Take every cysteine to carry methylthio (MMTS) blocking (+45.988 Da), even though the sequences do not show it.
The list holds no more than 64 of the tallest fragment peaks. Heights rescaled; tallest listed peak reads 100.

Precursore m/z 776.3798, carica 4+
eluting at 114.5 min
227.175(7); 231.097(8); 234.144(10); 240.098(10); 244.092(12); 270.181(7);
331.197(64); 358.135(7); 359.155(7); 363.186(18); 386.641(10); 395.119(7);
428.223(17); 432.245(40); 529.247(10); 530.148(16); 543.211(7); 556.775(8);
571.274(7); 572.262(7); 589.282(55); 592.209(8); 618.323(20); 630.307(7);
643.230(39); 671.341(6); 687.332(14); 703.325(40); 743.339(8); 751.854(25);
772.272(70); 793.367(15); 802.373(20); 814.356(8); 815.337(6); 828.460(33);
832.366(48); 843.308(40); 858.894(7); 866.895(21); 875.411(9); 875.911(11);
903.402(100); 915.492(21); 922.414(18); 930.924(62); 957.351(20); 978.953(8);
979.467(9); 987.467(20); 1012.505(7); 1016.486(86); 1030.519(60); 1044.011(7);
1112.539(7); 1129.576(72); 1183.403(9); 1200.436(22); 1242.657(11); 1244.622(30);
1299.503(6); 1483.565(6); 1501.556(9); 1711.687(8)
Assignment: RGVDKDGNVGNFNETEQILLAENPESEK
Chance of being right: 99%
Alternatives: none in contention
Elemental formula: C130H208N38O50
Error: -0.0 ppm
Matched intensity: 54%
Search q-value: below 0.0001
Protein: Phosphatidylinositol-3-phosphatase SAC1 (SAC1, P32368)
Organism: Saccharomyces cerevisiae
Order not fixed by the main ion series: R1-D4, K5-D6, G7-N11, P24-E25, S26-K28
Explained peaks: 903.402 [y8]; 1016.486 [y9]; 1129.576 [y10]; 930.924 [b17²⁺]; 589.282 [y5]; 832.366 [y7]; 703.325 [y6]; 751.854 [b14²⁺]; 866.895 [b16²⁺]; 987.467 [b18²⁺]; 802.373 [b15²⁺]; 922.414 [b17-NH3²⁺]; 363.186 [y3]; 428.223 [b4]; 793.367 [b15-H2O²⁺]; 687.332 [b13²⁺]; 244.092 [internal NE]; 1242.657 [y11]; 978.953 [b18-NH3²⁺]; 743.339 [b14-NH3²⁺]; 556.775 [b11²⁺]; 231.097 [internal ET]; 814.356 [y7-H2O]; 1112.539 [b11]; 571.274 [y5-H2O]; 1044.011 [b19²⁺]; 630.307 [b12²⁺]; 359.155 [internal DKD]; 227.175 [internal IL]; 815.337 [y7-NH3]; 671.341 [b6]

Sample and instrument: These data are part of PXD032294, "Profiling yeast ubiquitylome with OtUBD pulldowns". Taxon: Saccharomyces cerevisiae. Experimental condition: material: whole cell lysate, affinity pulldown eluate; medium: YPD; time: mid-exponential phase. Digested with trypsin. Data acquired on Q Exactive.